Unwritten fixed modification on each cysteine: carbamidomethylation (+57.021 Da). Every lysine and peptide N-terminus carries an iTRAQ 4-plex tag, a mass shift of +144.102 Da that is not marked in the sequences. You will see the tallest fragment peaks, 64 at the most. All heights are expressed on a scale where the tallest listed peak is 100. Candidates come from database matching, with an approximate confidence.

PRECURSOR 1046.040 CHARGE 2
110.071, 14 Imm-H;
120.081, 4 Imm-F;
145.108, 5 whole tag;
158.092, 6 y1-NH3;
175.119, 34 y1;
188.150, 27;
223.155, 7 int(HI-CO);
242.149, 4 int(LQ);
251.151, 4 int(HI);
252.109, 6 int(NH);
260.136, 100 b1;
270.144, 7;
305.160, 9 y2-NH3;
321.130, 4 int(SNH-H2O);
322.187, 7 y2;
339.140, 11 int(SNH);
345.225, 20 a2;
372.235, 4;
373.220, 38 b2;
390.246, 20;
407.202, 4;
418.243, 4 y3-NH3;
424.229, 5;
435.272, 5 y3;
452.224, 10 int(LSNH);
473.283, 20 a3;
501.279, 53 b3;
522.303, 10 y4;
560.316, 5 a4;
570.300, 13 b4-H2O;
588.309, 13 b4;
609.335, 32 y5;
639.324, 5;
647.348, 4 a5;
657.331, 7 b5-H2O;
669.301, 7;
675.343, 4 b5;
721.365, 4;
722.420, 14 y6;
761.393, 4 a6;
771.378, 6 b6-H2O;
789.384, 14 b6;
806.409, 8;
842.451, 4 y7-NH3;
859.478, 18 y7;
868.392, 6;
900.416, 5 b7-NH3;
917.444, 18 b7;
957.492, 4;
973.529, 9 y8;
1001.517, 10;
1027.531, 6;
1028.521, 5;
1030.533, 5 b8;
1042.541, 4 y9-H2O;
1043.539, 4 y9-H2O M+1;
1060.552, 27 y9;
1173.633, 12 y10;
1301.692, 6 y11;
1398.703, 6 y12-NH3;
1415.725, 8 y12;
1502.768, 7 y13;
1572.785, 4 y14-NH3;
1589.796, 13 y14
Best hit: DLQSSNQLSNHISSLFR picked at isotope +1
Estimated probability: 0.90
Modifications: only the fixed ones
Formula: C86[13C]3H144N27[15N]O30
Monoisotopic mass: 2089.0674 Da
Precursor neutral mass: 2090.065 Da (M+1 peak)
Residues whose order the peaks leave open: none

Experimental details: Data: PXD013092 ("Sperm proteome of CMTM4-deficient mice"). The sample analysed here came from Mus musculus. Conditions of this sample: material: sperm; itraq mix: Cmtm4 knockout and wild type. Proteins were proteolysed with trypsin. Instrument = Q Exactive.